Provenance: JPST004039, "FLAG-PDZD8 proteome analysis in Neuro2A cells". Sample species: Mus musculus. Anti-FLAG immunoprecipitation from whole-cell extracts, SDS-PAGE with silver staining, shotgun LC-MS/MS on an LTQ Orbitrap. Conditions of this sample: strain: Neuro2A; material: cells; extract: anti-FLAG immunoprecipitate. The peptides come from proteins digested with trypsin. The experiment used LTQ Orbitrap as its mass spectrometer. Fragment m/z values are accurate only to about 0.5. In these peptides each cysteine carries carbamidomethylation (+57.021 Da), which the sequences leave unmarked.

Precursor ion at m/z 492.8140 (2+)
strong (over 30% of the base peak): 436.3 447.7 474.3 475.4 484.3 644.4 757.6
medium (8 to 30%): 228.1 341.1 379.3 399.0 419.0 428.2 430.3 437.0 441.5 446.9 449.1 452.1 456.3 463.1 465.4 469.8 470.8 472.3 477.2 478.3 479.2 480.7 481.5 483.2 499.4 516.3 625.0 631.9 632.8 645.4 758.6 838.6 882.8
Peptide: INLKQQLK (prob. 0.98)
Modified residues: none; Error: +0.7 ppm; Explained intensity: 42%; Backbone bonds with an ion: 5 of 7; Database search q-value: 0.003; Taxon: Mus musculus; Observed mass: 983.613 Da; Stretches of unproven order: Q5-L7
Interpreted peaks: 484.3 (precursor-H2O^2+) | 436.3 (y7^2+) | 644.4 (y5) | 757.6 (y6) | 228.1 (b2) | 838.6 (b7) | 379.3 (y6^2+) | 758.6 (y6 isotope) | 516.3 (y4) | 645.4 (y5 isotope) | 341.1 (b3)